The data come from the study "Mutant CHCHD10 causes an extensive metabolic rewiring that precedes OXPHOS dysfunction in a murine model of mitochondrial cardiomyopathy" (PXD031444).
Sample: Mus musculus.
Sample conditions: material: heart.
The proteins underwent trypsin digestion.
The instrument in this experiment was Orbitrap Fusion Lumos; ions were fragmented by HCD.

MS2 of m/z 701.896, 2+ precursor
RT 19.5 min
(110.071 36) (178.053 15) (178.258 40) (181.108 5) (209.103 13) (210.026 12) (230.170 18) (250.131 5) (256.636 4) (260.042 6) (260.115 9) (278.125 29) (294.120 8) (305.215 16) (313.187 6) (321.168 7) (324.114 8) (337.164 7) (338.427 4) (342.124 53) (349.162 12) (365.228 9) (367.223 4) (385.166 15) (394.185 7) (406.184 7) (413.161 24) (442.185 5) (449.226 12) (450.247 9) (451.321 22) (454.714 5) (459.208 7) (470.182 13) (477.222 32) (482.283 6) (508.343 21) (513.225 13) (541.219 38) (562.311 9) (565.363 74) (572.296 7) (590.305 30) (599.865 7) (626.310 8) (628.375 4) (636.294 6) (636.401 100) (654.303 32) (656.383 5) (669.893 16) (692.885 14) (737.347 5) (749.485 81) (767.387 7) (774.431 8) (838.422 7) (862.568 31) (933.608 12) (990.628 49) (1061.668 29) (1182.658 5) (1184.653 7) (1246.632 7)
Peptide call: M(+15.99)GHAGAIIAGGK(+304.21) - 0.99
Formula: C54[13C]7H104N16[15N]2O17S
Matched intensity: 79%
Bonds covered: 11 of 11
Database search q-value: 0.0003
Protein match: Succinate--CoA ligase [ADP/GDP-forming] subunit alpha, mitochondrial (Suclg1, Q9WUM5)
Protein positions: 297-308
Species: Mus musculus
Precursor neutral mass: 1401.777 Da
Fragment assignments: 451.321 is y1, 508.343 is y2, 565.363 is y3, 636.401 is y4, 749.485 is y5, 862.568 is y6, 933.608 is y7, 990.628 is y8, 1061.668 is y9, 599.865 is y10(2+), 628.375 is y11(2+), 342.124 is b3, 413.161 is b4, 470.182 is b5, 541.219 is b6, 654.303 is b7, 767.387 is b8, 838.422 is b9, 278.125 is b3-64, 324.114 is b3-18, 349.162 is b4-64, 406.184 is b5-64, 477.222 is b6-64, 590.305 is b7-64, 636.294 is b7-18, 774.431 is b9-64, 385.166 is a4, 442.185 is a5, 513.225 is a6, 626.310 is a7, 669.893 is precursor-64(2+), 692.885 is precursor-18(2+), 181.108 is internal HA-28, 209.103 is internal HA, 313.187 is internal AGAI, 337.164 is internal HAGA, 110.071 is immonium H, 305.215 is cleaved tag